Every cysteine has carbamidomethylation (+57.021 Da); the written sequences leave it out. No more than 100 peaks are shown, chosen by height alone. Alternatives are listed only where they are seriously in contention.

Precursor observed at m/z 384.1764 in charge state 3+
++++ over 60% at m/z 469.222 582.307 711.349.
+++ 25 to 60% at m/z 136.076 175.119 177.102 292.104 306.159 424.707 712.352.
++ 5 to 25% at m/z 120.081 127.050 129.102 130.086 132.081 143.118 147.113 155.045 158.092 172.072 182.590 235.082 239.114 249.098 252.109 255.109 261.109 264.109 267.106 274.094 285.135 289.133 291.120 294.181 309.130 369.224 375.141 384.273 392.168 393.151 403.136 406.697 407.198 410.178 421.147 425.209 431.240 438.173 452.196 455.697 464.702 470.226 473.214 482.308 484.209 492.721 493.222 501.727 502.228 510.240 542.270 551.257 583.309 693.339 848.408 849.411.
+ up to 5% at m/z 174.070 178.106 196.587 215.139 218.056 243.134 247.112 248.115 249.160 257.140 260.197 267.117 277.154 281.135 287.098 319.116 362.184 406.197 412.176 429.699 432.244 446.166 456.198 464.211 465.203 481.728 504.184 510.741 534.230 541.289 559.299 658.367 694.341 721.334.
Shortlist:
1) MGNHELYMR: 99%
Modifications: none
Formula: C48H75N15O14S2
Calculated monoisotopic mass: 1149.5059 Da
Intensity explained: 60%
Bond coverage: 8 of 8
Neutral mass: 1149.507 Da
Order not shown by the fragments: none
What each peak is: 136.076 Y immonium, 158.092 y1-NH3, 172.072 internal GN, 175.119 y1, 215.139 internal EL-CO, 239.114 internal HE-CO, 243.134 internal EL, 249.098 internal HE-H2O, 249.160 internal LY-CO, 252.109 internal NH, 267.106 internal HE, 277.154 internal LY, 289.133 y2-NH3, 306.159 y2, 309.130 internal GNH, 406.197 internal ELY, 424.707 y6^2, 425.209 y6^2 iso1, 438.173 internal GNHE, 452.196 y3-NH3, 469.222 y3, 470.226 y3 iso1, 473.214 y7-NH3^2, 481.728 y7^2, 501.727 y8-NH3^2, 502.228 y8-NH3^2 iso1, 510.240 y8^2, 510.741 y8^2 iso1, 582.307 y4, 583.309 y4 iso1, 693.339 y5-H2O, 694.341 y5-H2O iso1, 711.349 y5, 712.352 y5 iso1, 848.408 y6, 849.411 y6 iso1

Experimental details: The specimen is from Homo sapiens. Ions fragmented via HCD.